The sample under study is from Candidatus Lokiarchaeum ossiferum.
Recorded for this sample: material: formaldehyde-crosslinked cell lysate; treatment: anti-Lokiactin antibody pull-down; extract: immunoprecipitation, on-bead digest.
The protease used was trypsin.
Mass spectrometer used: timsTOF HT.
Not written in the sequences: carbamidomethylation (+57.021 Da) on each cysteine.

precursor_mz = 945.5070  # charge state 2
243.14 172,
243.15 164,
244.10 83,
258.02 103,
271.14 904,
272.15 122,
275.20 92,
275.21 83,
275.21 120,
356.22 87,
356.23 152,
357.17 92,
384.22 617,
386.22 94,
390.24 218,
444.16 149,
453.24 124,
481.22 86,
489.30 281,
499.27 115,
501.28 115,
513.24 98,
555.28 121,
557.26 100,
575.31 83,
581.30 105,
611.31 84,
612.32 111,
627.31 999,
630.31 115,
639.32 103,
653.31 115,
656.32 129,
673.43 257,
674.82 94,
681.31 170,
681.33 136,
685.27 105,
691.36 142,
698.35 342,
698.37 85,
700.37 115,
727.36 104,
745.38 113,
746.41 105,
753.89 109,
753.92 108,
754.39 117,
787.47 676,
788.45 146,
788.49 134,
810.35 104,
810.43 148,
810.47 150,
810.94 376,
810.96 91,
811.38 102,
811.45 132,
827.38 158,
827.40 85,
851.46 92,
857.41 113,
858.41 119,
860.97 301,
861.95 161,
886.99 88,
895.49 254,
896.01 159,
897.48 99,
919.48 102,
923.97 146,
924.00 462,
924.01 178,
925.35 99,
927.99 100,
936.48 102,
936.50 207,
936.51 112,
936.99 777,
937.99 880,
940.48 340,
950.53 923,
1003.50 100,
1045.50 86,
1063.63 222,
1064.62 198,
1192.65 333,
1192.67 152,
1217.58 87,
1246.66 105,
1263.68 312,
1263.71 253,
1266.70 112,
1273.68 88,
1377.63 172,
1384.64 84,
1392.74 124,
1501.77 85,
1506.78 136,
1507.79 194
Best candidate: [Carbamyl]-GAVINEAELYNALVDKK (high, 90%)
Elemental formula: C83H136N22O28
Theoretical neutral mass: 1888.9894 Da
Error: +5.3 ppm
Intensity explained: 50%
Backbone bonds with an ion: 13 of 16
Species: Candidatus Lokiarchaeum
Fragment assignments: [(275.21, "y(2)"), (390.24, "y(3)"), (489.30, "y(4)"), (673.43, "y(6)"), (787.47, "y(7)"), (950.53, "y(8)"), (1063.63, "y(9)"), (1192.65, "y(10)"), (1263.71, "y(11)"), (1392.74, "y(12)"), (1506.78, "y(13)"), (753.89, "y(13) 2+"), (810.43, "y(14) 2+"), (895.49, "y(16) 2+"), (271.14, "b(3)"), (384.22, "b(4)"), (627.31, "b(6)"), (698.35, "b(7)"), (827.40, "b(8)"), (940.48, "b(9)"), (1217.58, "b(11)"), (1246.66, "y(11)-NH3"), (745.38, "y(13)-NH3 2+"), (851.46, "y(15)-NH3 2+"), (886.99, "y(16)-NH3 2+"), (681.33, "b(7)-NH3"), (810.35, "b(8)-NH3"), (243.15, "a(3)"), (356.23, "a(4)"), (936.50, "precursor-H2O 2+"), (936.99, "precursor-NH3 2+"), (754.39, "y(13) 2+ isotope"), (1507.79, "y(13) isotope")]